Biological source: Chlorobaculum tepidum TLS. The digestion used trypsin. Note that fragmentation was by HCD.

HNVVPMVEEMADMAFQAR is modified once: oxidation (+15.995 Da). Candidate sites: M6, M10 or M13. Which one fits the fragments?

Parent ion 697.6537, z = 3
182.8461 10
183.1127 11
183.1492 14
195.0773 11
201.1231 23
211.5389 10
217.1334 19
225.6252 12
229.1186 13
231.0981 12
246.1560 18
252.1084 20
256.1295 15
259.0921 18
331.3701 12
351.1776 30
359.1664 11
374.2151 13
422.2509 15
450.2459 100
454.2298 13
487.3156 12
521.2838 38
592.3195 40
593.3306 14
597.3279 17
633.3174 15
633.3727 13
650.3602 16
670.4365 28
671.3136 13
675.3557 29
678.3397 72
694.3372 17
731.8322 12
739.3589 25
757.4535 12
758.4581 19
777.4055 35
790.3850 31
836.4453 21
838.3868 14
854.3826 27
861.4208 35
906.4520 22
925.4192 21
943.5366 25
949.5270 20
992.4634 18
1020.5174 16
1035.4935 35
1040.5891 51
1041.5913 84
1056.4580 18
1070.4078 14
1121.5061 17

For y_6 at 739.3589, y_7 at 854.3826 and y_8 at 925.4192, M13 gives a match and placement on M10 gives none. Ion(s) b_6 at 678.3397, b_7 at 777.4055 and b_9 at 1035.4935: match for M13, no match for M6. HNVVPMVEEMADM[Oxidation]AFQAR, modified at M13.

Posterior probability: 99%
Fragment assignments: y_2 (246.1560) | y_3 (374.2151) | y_4 (521.2838) | y_5 (592.3195) | y_6 (739.3589) | y_7 (854.3826) | y_8 (925.4192) | y_9 (1056.4580) | b_2 (252.1084) | b_3 (351.1776) | b_4 (450.2459) | b_4^2 (225.6252) | b_6 (678.3397) | b_7 (777.4055) | b_8 (906.4520) | b_9 (1035.4935) | y_6-64 (675.3557) | y_7-64 (790.3850) | y_8-64 (861.4208) | y_9-64 (992.4634) | y_10-64 (1121.5061) | a_4 (422.2509) | int VE-28 (201.1231) | int VE (229.1186) | int EE-28 (231.0981) | int EE (259.0921)